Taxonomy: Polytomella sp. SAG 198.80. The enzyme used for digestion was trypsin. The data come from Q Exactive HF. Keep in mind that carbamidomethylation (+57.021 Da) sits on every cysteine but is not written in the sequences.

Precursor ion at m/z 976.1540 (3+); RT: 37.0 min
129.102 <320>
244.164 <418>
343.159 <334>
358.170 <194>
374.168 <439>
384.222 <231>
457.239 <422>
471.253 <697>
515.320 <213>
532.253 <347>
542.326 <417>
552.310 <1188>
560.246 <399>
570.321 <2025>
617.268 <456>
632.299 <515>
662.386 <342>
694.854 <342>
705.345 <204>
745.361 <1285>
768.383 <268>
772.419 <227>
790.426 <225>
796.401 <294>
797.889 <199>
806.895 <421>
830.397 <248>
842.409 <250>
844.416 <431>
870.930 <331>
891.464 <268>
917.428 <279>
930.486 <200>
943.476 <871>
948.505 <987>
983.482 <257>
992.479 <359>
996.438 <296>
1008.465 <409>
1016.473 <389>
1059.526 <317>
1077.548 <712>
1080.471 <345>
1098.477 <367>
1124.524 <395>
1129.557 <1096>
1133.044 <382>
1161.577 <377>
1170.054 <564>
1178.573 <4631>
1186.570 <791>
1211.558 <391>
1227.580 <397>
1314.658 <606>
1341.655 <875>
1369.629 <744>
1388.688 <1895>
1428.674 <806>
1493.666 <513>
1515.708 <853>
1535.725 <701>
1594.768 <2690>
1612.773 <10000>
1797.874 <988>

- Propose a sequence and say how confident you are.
  IGGDKVPEFWGKPSSYTEGTQFLGTPK
Posterior probability: 99%
Other candidates: none

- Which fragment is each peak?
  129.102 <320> [y1-H2O]
244.164 <418> [y2]
343.159 <334> [b4]
358.170 <194> [internal GGDK]
374.168 <439> [internal PEF]
384.222 <231> [y4-H2O]
457.239 <422> [?]
471.253 <697> [b5]
515.320 <213> [y5]
532.253 <347> [?]
542.326 <417> [a6]
552.310 <1188> [b6-H2O]
560.246 <399> [internal PEFW]
570.321 <2025> [b6]
617.268 <456> [internal PEFWG]
632.299 <515> [?]
662.386 <342> [y6]
694.854 <342> [?]
705.345 <204> [?]
745.361 <1285> [internal PEFWGK]
768.383 <268> [?]
772.419 <227> [y7-H2O]
790.426 <225> [y7]
796.401 <294> [b8]
797.889 <199> [y15-H2O++]
806.895 <421> [y15++]
830.397 <248> [?]
842.409 <250> [?]
844.416 <431> [?]
870.930 <331> [y16++]
891.464 <268> [?]
917.428 <279> [?]
930.486 <200> [y9-H2O]
943.476 <871> [b9]
948.505 <987> [y9]
983.482 <257> [y18-H2O++]
992.479 <359> [y18++]
996.438 <296> [?]
1008.465 <409> [?]
1016.473 <389> [?]
1059.526 <317> [y10-H2O]
1077.548 <712> [y10]
1080.471 <345> [?]
1098.477 <367> [?]
1124.524 <395> [b21-NH3++]
1129.557 <1096> [b10]
1133.044 <382> [b21++]
1161.577 <377> [y11-NH3]
1170.054 <564> [y21-H2O++]
1178.573 <4631> [y11]
1186.570 <791> [b11]
1211.558 <391> [?]
1227.580 <397> [?]
1314.658 <606> [b12]
1341.655 <875> [y12]
1369.629 <744> [?]
1388.688 <1895> [?]
1428.674 <806> [y13]
1493.666 <513> [?]
1515.708 <853> [y14]
1535.725 <701> [?]
1594.768 <2690> [y15-H2O]
1612.773 <10000> [y15]
1797.874 <988> [y17]

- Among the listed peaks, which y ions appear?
  y2, y5, y6, y7, y9, y10, y11, y12, y13, y14, y15, y16, y17 and y18.

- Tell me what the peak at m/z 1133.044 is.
  The ion b21++ gives the peak at m/z 1133.044; it corresponds to the first 21 residues (IGGDKVPEFWGKPSSYTEGTQ), charge 2+.